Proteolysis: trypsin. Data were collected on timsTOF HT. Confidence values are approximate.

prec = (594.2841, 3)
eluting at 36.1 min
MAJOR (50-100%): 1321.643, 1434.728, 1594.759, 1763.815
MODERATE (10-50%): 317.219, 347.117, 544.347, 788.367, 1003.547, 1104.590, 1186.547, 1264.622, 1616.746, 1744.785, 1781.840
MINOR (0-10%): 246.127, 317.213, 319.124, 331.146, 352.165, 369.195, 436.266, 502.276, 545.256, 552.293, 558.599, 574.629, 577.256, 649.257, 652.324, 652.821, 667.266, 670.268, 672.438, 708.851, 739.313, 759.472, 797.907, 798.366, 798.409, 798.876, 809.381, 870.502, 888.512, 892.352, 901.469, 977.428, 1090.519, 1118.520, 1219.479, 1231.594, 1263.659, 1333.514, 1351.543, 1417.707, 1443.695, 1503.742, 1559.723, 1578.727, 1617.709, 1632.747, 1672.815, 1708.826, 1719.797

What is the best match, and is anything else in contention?
WC[+57.0215]IGC[+57.0215]TDESKNIIGK - 0.99

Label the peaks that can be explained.
mz,ion
317.22,y3
319.12,a2
331.15,int(C[+57.0215]IG)
347.12,b2
502.28,y9^2+
544.35,y5
652.32,y12-H2O^2+
667.27,b11-H2O^2+
672.44,y6
759.47,y7
870.50,y8-H2O
888.51,y8
1003.55,y9
1104.59,y10
1219.48,b10-H2O
1264.62,y11
1321.64,y12
1351.54,b11
1417.71,y13-NH3
1434.73,y13
1594.76,y14
1617.71,b14-NH3

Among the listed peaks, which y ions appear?
y3, y5, y6, y7, y8, y9, y10, y11, y12, y13 and y14.